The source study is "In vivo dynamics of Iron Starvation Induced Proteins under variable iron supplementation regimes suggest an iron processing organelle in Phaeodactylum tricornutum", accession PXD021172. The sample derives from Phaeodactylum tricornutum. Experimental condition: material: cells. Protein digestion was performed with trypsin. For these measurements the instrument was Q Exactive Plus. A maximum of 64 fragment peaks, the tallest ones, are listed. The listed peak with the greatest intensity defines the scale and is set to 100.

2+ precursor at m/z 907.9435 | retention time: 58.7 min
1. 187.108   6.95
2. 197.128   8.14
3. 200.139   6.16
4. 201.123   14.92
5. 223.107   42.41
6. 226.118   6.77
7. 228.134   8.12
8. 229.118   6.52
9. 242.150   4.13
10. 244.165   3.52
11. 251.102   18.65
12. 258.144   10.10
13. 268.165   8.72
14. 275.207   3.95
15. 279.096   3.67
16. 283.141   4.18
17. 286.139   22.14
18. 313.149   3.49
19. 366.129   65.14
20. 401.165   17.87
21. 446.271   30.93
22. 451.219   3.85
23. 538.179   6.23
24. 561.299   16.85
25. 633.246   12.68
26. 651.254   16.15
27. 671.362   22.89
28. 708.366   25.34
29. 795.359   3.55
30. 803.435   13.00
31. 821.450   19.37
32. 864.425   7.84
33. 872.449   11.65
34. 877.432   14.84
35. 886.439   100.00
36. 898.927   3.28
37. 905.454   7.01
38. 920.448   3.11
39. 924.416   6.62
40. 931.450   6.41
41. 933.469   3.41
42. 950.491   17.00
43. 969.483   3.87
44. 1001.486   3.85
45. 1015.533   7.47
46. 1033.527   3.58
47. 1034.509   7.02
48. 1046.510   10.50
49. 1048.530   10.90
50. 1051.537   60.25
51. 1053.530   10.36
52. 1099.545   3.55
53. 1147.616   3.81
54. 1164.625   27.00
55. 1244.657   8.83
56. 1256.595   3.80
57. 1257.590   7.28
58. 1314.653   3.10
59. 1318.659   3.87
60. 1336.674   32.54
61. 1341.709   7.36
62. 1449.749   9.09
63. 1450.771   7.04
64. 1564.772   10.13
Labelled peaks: 366.13 (b3); 1051.54 (y9); 223.11 (a2); 1336.67 (y11); 446.27 (y4); 1164.63 (y10); 708.37 (y6); 286.14 (int LD(cam)); 821.45 (y7); 251.10 (b2); 401.17 (int DLD(cam)); 950.49 (y8); 561.30 (y5); 651.25 (b5); 201.12 (int DL-CO); 803.44 (y7-H2O); 633.25 (b5-H2O); 1564.77 (y13); 258.14 (int LD(cam)-CO); 1449.75 (y12); 864.43 (y14++); 1034.51 (y9-NH3); 229.12 (int DL); 275.21 (y2); 1318.66 (y11-H2O); 279.10 (int YD); 1033.53 (y9-H2O); 933.47 (y8-NH3)
Interpretation: SYDLD(cam)ITEIFDGNKK
Match confidence: high
Chemical formula: C80H123N19O29; Calculated monoisotopic mass: 1813.8734 Da; Mass error: -0.5 ppm; Share of listed intensity explained: 60%; Bonds covered: 12 of 14